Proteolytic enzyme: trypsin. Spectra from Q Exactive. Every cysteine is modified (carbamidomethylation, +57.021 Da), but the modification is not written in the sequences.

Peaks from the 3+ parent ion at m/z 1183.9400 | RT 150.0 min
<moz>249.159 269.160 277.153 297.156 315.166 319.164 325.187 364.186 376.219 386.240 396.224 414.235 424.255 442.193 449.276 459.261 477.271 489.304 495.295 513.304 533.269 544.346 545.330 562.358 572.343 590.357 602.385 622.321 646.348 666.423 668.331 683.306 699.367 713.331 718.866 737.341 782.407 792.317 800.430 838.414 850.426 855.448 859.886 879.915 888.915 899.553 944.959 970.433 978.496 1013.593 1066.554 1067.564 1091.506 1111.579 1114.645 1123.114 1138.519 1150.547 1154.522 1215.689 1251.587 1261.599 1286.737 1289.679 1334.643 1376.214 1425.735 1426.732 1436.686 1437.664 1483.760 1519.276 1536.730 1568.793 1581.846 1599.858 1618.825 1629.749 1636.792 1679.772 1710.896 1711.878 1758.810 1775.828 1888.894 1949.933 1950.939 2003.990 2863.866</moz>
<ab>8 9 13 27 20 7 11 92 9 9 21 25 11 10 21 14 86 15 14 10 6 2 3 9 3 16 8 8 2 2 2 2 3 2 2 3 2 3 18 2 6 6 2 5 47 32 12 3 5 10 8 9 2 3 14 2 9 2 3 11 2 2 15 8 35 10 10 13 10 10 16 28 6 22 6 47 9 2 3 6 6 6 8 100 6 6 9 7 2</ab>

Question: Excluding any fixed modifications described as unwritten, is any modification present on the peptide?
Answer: Yes, it has deamidation on N13.

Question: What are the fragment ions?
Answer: 376.219 y4, 489.304 y5 +L, 602.385 y6 +I, 899.553 y9 +PSL, 1013.593 y10 +N, 1114.645 y11 +T, 1215.689 y12 +T, 1286.737 y13 +A, 1599.858 y16 +PTD, 2003.990 y19 +EFQ, 1066.554 y20(2+) +K, 1123.114 y21(2+) +I, 1289.679 y24(2+) +FN(deam)A, 1483.760 y28(2+), 1519.276 y29(2+) +A, 1568.793 y30(2+) +V, 315.166 b4, 414.235 b5 +V, 513.304 b6 +V, 699.367 b8 +AD, 800.430 b9 +T, 838.414 b17(2+), 1950.939 b19 +FQ, 1581.846 y16-H2O, 1710.896 y17-NH3, 855.448 y17-H2O(2+), 297.156 b4-H2O, 396.224 b5-H2O, 495.295 b6-H2O, 782.407 b9-H2O, 386.240 a5, 442.193 int QPTD, 533.269 int KEFQ

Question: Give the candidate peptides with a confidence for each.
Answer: GASVVVADTGDFN(deam)AIKEFQPTDATTNPSLILAASK
Estimated confidence: 95%

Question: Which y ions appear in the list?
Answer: y4, y5, y6, y9, y10, y11, y12, y13, y16, y19, y20, y21, y24, y28, y29 and y30.

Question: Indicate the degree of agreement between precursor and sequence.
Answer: Against the calculated m/z of 1183.9368, the error is +2.7 ppm.